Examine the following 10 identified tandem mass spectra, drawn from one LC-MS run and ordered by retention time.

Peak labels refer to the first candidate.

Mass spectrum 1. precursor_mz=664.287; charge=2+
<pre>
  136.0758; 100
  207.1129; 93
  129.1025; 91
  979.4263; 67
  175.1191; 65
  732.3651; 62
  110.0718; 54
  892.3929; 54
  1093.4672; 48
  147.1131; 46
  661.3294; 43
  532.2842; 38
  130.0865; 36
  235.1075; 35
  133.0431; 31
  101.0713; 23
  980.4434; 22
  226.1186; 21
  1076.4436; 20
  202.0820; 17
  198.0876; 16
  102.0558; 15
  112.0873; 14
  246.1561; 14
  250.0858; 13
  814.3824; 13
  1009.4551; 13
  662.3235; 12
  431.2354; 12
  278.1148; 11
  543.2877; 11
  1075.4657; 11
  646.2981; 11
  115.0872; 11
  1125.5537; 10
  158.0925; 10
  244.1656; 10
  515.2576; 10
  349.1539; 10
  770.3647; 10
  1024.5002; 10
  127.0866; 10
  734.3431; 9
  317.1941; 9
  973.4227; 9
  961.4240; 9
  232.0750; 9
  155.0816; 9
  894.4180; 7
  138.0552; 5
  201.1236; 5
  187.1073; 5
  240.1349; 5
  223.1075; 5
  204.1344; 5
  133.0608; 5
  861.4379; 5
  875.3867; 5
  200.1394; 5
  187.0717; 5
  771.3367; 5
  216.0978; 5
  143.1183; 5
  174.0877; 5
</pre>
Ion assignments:
102.0558 → immonium E
112.0873 → immonium R-NH3
133.0431 → immonium C(cam)
136.0758 → immonium Y
158.0925 → y1-NH3
174.0877 → internal NS-CO
175.1191 → y1
198.0876 → internal TN-H2O
202.0820 → internal NS
207.1129 → a2
216.0978 → internal TN
232.0750 → internal C(cam)A
235.1075 → b2
246.1561 → y2
278.1148 → internal YN
317.1941 → y3
349.1539 → b3
431.2354 → y4
515.2576 → y5-NH3
532.2842 → y5
661.3294 → y6
732.3651 → y7
892.3929 → y8
961.4240 → y9-H2O
979.4263 → y9
1075.4657 → y10-H2O
1076.4436 → y10-NH3
1093.4672 → y10
Match: AYNSC(cam)AETNAAR
Probability correct: 99%
Alternatives: none
Calculated monoisotopic mass: 1326.5623 Da
Species: Homo sapiens
Order taken from the database: A1-Y2

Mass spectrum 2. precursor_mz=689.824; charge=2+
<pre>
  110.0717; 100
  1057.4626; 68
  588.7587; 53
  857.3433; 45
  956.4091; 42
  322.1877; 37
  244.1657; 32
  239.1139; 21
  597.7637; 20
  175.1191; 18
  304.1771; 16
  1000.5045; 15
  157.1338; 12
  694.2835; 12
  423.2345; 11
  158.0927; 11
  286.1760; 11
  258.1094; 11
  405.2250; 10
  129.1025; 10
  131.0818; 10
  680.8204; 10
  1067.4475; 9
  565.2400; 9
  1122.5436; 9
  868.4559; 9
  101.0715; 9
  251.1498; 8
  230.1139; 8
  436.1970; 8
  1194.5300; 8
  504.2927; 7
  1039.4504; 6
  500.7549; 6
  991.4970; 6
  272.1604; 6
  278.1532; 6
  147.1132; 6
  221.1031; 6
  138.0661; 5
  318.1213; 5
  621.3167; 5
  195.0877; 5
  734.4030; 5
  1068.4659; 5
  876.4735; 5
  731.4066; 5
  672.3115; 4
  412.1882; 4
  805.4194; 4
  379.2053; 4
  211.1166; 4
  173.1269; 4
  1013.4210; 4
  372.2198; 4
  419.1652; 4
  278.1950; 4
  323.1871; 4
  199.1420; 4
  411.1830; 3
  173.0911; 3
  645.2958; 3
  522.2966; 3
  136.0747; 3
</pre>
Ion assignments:
110.0717 → immonium H
136.0747 → immonium Y
157.1338 → a2
158.0927 → y1-NH3
175.1191 → y1
221.1031 → internal HT-H2O
239.1139 → internal HT
251.1498 → internal LH
304.1771 → b3-H2O
318.1213 → y2-NH3
322.1877 → b3
405.2250 → b4-H2O
423.2345 → b4
436.1970 → y3
504.2927 → b5-H2O
565.2400 → y4
588.7587 → y9-H2O 2+
597.7637 → y9 2+
645.2958 → y10-H2O 2+
680.8204 → precursor-H2O 2+
694.2835 → y5
857.3433 → y6
956.4091 → y7
1039.4504 → y8-H2O
1057.4626 → y8
1194.5300 → y9
Match: ALHTVYEETC(cam)R
Probability correct: 99%
Alternatives: none
Calculated monoisotopic mass: 1377.6347 Da
Species: Homo sapiens
Order taken from the database: A1-L2, T9-C10

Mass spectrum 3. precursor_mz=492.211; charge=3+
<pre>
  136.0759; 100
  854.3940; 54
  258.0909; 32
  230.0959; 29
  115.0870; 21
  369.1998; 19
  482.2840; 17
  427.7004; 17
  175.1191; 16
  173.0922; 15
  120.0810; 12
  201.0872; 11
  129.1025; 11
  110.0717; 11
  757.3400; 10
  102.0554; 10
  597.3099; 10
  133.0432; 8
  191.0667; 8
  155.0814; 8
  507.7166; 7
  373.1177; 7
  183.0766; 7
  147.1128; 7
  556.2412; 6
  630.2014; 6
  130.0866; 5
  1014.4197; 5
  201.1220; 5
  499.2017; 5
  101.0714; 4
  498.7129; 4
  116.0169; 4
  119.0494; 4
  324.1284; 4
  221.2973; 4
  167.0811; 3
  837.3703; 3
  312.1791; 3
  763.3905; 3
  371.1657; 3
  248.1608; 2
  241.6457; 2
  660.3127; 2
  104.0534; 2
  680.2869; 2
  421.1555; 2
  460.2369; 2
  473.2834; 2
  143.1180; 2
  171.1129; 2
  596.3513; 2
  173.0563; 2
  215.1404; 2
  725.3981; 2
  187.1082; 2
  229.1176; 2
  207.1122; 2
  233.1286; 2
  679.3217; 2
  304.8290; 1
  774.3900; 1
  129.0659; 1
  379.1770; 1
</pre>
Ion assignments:
102.0554 → a1
110.0717 → immonium H
133.0432 → immonium C(cam)
136.0759 → immonium Y
143.1180 → internal IG-CO
171.1129 → internal IG
173.0922 → a2
175.1191 → y1
183.0766 → b2-H2O
201.0872 → b2
201.1220 → internal DI-CO
229.1176 → internal DI
230.0959 → internal PC(cam)-CO
241.6457 → y4 2+
258.0909 → internal PC(cam)
312.1791 → y2
369.1998 → y3
371.1657 → y9 3+
373.1177 → internal PC(cam)D
379.1770 → y6 2+
421.1555 → internal YPC(cam)
427.7004 → y7 2+
482.2840 → y4
498.7129 → y8-H2O 2+
499.2017 → y8-NH3 2+
507.7166 → y8 2+
556.2412 → y9 2+
597.3099 → y5
630.2014 → internal PC(cam)PC(cam)D
680.2869 → internal PC(cam)DIGH
757.3400 → y6
837.3703 → y7-NH3
854.3940 → y7
1014.4197 → y8
Match: EAYPC(cam)PC(cam)DIGHR
Probability correct: 99%
Alternatives: none
Calculated monoisotopic mass: 1473.6129 Da
Species: Homo sapiens
Order taken from the database: E1-A2

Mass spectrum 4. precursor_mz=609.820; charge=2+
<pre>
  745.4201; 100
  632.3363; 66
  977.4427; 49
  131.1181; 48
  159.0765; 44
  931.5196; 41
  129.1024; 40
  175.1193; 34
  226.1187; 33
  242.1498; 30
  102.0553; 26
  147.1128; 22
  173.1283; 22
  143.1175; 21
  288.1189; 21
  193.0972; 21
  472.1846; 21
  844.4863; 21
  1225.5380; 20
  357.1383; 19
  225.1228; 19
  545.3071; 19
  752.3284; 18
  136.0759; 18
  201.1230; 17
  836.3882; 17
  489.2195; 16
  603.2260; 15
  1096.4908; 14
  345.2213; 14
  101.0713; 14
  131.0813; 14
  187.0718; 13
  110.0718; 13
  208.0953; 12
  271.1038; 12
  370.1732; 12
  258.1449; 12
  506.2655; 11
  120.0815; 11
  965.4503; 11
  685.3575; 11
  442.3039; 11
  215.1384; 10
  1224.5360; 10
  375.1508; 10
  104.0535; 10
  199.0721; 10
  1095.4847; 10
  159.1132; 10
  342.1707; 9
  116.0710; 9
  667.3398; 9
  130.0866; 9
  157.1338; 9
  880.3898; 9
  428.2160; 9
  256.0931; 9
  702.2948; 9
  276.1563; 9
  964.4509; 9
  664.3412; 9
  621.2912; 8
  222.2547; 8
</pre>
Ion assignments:
102.0553 → immonium E
131.0813 → a2
159.0765 → b2
175.1193 → y1
288.1189 → b3
345.2213 → y3
357.1383 → b4-H2O
375.1508 → b4
545.3071 → y5
632.3363 → y6
745.4201 → y7
844.4863 → y8
931.5196 → y9
Match: TGESVLSAEAVR
Probability correct: 99%
Alternatives: none
Calculated monoisotopic mass: 1217.6252 Da
Species: Homo sapiens
Order taken from the database: T1-G2, A8-E9, A10-V11

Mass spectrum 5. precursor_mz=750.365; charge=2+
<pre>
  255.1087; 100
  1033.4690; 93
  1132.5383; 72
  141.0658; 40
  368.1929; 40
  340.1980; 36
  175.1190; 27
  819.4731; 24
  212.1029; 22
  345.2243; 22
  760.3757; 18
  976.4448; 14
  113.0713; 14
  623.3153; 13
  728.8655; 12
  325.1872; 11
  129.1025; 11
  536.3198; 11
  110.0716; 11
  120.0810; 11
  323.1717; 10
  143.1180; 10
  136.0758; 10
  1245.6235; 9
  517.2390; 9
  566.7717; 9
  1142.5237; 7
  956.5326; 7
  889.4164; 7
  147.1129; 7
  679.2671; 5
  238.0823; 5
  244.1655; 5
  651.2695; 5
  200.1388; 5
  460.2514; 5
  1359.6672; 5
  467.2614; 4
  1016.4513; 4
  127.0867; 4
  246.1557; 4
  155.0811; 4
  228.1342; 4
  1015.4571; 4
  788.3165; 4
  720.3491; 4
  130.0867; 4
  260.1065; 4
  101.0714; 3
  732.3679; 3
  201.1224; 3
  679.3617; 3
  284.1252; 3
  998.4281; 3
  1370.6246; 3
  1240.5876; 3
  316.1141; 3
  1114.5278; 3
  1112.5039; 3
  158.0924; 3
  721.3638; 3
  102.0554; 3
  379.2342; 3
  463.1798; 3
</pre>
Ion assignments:
102.0554 → immonium E
110.0716 → immonium H
113.0713 → a1
136.0758 → immonium Y
141.0658 → b1
158.0924 → y1-NH3
175.1190 → y1
200.1388 → internal NI-CO
228.1342 → internal NI
238.0823 → b2-NH3
246.1557 → y2
255.1087 → b2
340.1980 → a3
345.2243 → y3
368.1929 → b3
460.2514 → y4
467.2614 → b4
517.2390 → y9 2+
566.7717 → y10 2+
623.3153 → y5
760.3757 → y6
889.4164 → y7
976.4448 → y8
1015.4571 → y9-H2O
1016.4513 → y9-NH3
1033.4690 → y9
1114.5278 → y10-H2O
1132.5383 → y10
1245.6235 → y11
1359.6672 → y12
Match: (carb)-PNIVGSEHYDVAR
Probability correct: 99%
Alternatives: none
Calculated monoisotopic mass: 1498.7165 Da
Species: Homo sapiens
Order taken from the database: none

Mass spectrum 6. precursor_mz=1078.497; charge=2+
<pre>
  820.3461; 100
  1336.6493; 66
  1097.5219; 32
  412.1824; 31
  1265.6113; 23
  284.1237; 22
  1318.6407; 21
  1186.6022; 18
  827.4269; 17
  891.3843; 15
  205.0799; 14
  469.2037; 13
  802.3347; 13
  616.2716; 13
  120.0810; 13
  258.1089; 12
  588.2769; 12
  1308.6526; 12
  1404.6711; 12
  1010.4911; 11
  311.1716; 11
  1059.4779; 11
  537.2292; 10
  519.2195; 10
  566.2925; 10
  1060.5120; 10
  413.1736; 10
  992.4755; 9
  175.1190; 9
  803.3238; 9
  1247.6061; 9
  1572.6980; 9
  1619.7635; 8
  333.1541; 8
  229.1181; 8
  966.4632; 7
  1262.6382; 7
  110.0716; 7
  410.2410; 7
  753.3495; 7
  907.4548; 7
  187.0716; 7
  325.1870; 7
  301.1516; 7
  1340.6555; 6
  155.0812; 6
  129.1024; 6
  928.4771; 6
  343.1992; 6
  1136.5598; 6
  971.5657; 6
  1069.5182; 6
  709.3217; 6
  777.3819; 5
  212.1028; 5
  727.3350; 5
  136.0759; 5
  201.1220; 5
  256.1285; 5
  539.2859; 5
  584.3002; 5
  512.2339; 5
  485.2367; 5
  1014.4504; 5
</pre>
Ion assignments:
110.0716 → immonium H
120.0810 → immonium F
155.0812 → internal PG
187.0716 → y2-H2O
201.1220 → internal VT
205.0799 → y2
256.1285 → internal SPA
258.1089 → b3
284.1237 → internal PGE
333.1541 → internal QGF
412.1824 → internal PGEQ
469.2037 → internal PGEQG
485.2367 → b5
519.2195 → y5-H2O
537.2292 → y5
566.2925 → b6-H2O
584.3002 → b6
616.2716 → internal PGEQGF
802.3347 → y8-H2O
803.3238 → y8-NH3
820.3461 → y8
891.3843 → y9
992.4755 → b10-H2O
1010.4911 → b10
1059.4779 → y11
1097.5219 → b11
1247.6061 → b13-H2O
1265.6113 → b13
1308.6526 → a14
1318.6407 → b14-H2O
1336.6493 → b14
1572.6980 → y16
1619.7635 → b17
Match: EAGLNVTTSHSPAAPGEQGFGE
Probability correct: 90%
Alternatives: none
Calculated monoisotopic mass: 2154.9818 Da
Species: Homo sapiens
Order taken from the database: E1-G3, L4-N5, T7-H10, P12-A13, P15-E17, Q18-F20, G21-E22

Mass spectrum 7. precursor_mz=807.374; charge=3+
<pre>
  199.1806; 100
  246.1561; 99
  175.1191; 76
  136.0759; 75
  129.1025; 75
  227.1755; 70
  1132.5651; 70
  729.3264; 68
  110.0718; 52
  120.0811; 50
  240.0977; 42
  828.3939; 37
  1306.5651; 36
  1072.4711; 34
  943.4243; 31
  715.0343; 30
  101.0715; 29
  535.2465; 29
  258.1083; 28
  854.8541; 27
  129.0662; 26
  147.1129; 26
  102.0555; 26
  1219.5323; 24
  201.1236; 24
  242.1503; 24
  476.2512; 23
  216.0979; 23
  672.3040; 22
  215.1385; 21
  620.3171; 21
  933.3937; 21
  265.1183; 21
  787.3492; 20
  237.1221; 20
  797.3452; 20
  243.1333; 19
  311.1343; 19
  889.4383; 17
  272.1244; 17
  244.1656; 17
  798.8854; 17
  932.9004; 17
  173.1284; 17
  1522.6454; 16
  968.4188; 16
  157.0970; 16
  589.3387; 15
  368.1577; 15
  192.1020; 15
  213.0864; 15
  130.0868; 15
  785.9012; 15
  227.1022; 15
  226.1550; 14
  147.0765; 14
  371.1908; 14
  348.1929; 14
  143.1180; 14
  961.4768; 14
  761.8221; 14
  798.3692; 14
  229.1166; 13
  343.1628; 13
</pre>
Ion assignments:
101.0715 → immonium Q
102.0555 → immonium E
110.0718 → immonium H
120.0811 → immonium F
129.0662 → internal AG
129.1025 → internal GV-CO
157.0970 → internal GV
175.1191 → y1
199.1806 → a2
215.1385 → internal LE-CO
216.0979 → y4-NH3 2+
227.1755 → b2
240.0977 → internal EQ-H2O
243.1333 → internal LE
246.1561 → y2
258.1083 → internal EQ
272.1244 → internal GVD
343.1628 → internal AGVD
371.1908 → internal LEQ
535.2465 → y5
672.3040 → y6
729.3264 → y7
761.8221 → y14 2+
797.3452 → y15 2+
828.3939 → y8
854.8541 → y16 2+
932.9004 → y18 2+
933.3937 → y18 2+ isotope
943.4243 → y9
968.4188 → y19 2+
1072.4711 → y10
1219.5323 → y11
1306.5651 → y12
1522.6454 → y14
Match: LLEQAGVDASESFEDVGHSSDAR selected as M+1
Probability correct: 90%
Alternatives: none
Calculated monoisotopic mass: 2418.0935 Da
Species: Homo sapiens
Order taken from the database: E3-Q4, G6-V7, S10-E11, S19-D21

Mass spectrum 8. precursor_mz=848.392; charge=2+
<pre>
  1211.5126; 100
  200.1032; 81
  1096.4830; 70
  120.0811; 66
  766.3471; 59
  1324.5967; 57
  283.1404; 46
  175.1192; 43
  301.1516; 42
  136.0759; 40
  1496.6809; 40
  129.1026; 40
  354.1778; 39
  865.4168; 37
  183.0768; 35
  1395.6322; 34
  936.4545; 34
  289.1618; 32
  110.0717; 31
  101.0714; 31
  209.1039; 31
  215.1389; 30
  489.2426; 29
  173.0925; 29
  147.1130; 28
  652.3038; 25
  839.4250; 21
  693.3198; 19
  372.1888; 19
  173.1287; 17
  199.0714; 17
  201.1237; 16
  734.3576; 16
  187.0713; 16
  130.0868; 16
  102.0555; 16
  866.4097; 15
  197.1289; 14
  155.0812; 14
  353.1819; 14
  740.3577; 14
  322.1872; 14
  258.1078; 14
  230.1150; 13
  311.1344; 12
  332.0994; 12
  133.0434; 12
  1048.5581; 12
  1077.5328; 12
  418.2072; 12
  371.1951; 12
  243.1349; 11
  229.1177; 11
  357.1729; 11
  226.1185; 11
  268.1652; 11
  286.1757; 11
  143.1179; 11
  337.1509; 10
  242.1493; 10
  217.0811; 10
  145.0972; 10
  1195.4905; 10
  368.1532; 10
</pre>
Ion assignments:
101.0714 → immonium Q
102.0555 → immonium E
133.0434 → immonium C(cam)
136.0759 → immonium Y
145.0972 → internal TA-CO
155.0812 → internal TA-H2O
173.0925 → internal TA
175.1192 → y1
183.0768 → b2-NH3
200.1032 → b2
201.1237 → internal LD-CO
229.1177 → internal LD
230.1150 → internal QT
268.1652 → internal TAL-H2O
283.1404 → b3-H2O
286.1757 → internal TAL
289.1618 → y2
301.1516 → b3
354.1778 → b4-H2O
372.1888 → b4
418.2072 → y3
489.2426 → y4
652.3038 → y5
766.3471 → y6
865.4168 → y7
936.4545 → y8
1096.4830 → y9
1211.5126 → y10
1324.5967 → y11
1395.6322 → y12
1496.6809 → y13
Match: AQTALDC(cam)AVNYAENR
Probability correct: 99%
Alternatives: none
Calculated monoisotopic mass: 1694.7682 Da
Species: Homo sapiens
Order taken from the database: A1-Q2

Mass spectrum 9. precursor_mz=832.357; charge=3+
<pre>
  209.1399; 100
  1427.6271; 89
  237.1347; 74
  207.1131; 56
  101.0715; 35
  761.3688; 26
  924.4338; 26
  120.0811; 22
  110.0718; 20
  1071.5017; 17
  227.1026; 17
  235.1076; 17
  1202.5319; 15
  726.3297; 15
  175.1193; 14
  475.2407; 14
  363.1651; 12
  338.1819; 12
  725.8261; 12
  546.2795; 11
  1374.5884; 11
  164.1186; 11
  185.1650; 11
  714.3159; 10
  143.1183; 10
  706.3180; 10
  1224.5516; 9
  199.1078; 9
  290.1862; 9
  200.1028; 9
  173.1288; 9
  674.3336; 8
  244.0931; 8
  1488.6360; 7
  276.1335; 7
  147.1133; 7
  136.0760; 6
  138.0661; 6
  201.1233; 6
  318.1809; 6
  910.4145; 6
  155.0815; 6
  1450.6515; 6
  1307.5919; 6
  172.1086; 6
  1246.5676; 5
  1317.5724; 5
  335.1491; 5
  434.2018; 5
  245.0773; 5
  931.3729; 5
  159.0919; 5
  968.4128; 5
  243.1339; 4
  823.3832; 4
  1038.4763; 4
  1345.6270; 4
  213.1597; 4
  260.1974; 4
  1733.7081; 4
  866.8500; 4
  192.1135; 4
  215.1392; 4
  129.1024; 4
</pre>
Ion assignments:
101.0715 → immonium Q
110.0718 → immonium H
120.0811 → immonium F
136.0760 → immonium Y
175.1193 → y1
207.1131 → a2
235.1076 → b2
338.1819 → y2
363.1651 → b3
434.2018 → b4
475.2407 → y3
546.2795 → y4
674.3336 → y5
761.3688 → y6
866.8500 → y14 2+
924.4338 → y7
931.3729 → y15 2+
1071.5017 → y8
1202.5319 → y9
1317.5724 → y10
1374.5884 → y11
1488.6360 → y12
Match: SFQASLEDENGDMFYSQAHYR
Probability correct: 99%
Alternatives: none
Calculated monoisotopic mass: 2494.0496 Da
Species: Homo sapiens
Order taken from the database: S1-F2, S5-L6, D8-E9

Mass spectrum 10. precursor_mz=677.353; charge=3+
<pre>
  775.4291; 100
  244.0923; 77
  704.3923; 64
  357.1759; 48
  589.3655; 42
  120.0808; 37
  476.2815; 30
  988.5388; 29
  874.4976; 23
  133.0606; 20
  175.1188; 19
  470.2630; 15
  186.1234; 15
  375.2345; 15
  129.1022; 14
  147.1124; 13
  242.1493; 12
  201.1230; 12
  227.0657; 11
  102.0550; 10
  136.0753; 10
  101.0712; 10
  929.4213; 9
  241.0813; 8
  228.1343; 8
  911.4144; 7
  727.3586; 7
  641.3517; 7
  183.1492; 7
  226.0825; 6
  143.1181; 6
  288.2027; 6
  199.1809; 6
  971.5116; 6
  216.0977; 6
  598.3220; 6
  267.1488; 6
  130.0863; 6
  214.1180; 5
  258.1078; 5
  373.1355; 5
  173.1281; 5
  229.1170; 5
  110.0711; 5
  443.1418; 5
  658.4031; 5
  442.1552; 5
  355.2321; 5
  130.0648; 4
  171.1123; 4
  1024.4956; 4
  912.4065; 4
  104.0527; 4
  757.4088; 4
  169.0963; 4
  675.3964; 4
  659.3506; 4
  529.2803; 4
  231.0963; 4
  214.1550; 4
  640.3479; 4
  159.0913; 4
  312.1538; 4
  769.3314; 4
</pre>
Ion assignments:
101.0712 → immonium Q
102.0550 → immonium E
143.1181 → internal VA-CO
171.1123 → internal VA
173.1281 → internal SL-CO
175.1188 → y1
186.1234 → internal NV-CO
201.1230 → internal SL
214.1180 → internal NV
214.1550 → internal QL-CO
216.0977 → a2
226.0825 → b2-H2O
227.0657 → b2-NH3
228.1343 → internal LN
229.1170 → internal DL
242.1493 → internal QL
244.0923 → b2
258.1078 → internal QE
288.2027 → y2
355.2321 → internal QLL
357.1759 → b3
373.1355 → internal QED
375.2345 → y3
470.2630 → b4
476.2815 → y4
589.3655 → y5
598.3220 → b5
704.3923 → y6
727.3586 → b6
775.4291 → y7
874.4976 → y8
911.4144 → b8-H2O
929.4213 → b8
971.5116 → y9-NH3
988.5388 → y9
1024.4956 → b9-H2O
Match: N(deam)QLLQEDSLNVADLTSLR
Probability correct: 85%
Alternatives: NQ(deam)LLQEDSLNVADLTSLR, probability 15%
Calculated monoisotopic mass: 2029.0328 Da
Species: Homo sapiens
Order taken from the database: N1-Q2, D7-S8

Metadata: In terms of species, the sample is from Homo sapiens. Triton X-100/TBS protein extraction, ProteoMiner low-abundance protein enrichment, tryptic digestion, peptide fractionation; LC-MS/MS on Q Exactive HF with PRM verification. Conditions of this sample: material: liver tissue; method: LC-MS/MS, Q Exactive HF. Ions fragmented via HCD.